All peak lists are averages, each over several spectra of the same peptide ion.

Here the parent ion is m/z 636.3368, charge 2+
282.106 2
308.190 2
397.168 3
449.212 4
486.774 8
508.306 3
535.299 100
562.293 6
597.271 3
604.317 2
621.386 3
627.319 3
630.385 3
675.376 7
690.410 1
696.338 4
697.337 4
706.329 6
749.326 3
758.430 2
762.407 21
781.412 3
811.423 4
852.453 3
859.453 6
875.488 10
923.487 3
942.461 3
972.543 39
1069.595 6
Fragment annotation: y4 449.212, y5 +I 562.293, y6 +I 675.376, y7 +S 762.407, y8 +I 875.488, y9 +P 972.543, y9++ 486.774, y10 +P 1069.595, y10++ 535.299, b4 397.168, b3-H2O 282.106, parent-H2O++ 627.319, internal PPI 308.190, internal PPISI 508.306, internal PPISII 621.386
Suggested sequence: DSPPISIIC[Carbamidomethyl]AAK [99%]
Molecular formula: C55H94N14O18S
Share of listed intensity explained: 82%
Bond coverage: 7 of 11
Order not fixed by the main ion series: D1-S2, C9-K12

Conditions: Taxonomy: Zea mays. The fragmentation method was CID.